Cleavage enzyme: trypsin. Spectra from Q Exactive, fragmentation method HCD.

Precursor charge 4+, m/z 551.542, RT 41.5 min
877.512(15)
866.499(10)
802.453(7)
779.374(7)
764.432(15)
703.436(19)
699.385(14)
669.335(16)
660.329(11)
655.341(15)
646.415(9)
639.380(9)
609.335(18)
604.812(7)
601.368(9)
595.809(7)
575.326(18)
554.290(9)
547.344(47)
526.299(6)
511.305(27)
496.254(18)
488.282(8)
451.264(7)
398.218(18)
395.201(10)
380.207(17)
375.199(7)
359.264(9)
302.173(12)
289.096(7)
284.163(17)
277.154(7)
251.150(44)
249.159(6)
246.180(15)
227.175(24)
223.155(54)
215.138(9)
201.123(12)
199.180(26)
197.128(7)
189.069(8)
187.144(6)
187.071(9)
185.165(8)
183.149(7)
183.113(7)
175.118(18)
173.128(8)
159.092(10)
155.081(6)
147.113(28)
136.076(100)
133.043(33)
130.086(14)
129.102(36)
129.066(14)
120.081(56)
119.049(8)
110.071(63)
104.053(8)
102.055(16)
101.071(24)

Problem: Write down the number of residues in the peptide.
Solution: Its length is 19 residues.

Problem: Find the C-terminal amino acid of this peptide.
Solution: Lysine, written K.

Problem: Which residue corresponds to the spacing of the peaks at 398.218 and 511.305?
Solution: The gap is 113.087, which matches leucine or isoleucine (L/I), residue mass 113.084.

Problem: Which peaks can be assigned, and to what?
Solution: 101.071 is immonium Q, 102.055 is immonium E, 110.071 is immonium H, 120.081 is immonium F, 129.102 is y1-H2O, 130.086 is y1-NH3, 136.076 is immonium Y, 147.113 is y1, 187.144 is internal TL-CO, 197.128 is internal TL-H2O, 215.138 is internal TL, 223.155 is a2, 246.180 is y2, 251.150 is b2, 302.173 is internal STL, 359.264 is y3, 380.207 is b3-H2O, 398.218 is b3, 511.305 is b4, 547.344 is y5, 554.290 is b9^2+, 595.809 is b10-H2O^2+, 604.812 is b10^2+, 646.415 is y6, 660.329 is b11-H2O^2+, 669.335 is b11^2+, 703.436 is y7, 779.374 is b13^2+, 866.499 is y8

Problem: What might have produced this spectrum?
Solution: HIFLPFSHQTEYGVSTLVK, 0.99

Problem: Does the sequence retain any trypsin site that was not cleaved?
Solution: Count: 0.

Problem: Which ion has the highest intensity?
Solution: For m/z 136.076, the assignment is immonium Y: the immonium ion of tyrosine.

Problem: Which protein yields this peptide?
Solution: Apolipoprotein B-100 (LOC106571178, A0A1S3M854), residues 254 to 272.

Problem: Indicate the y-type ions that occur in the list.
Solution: y1, y2, y3, y5, y6, y7 and y8.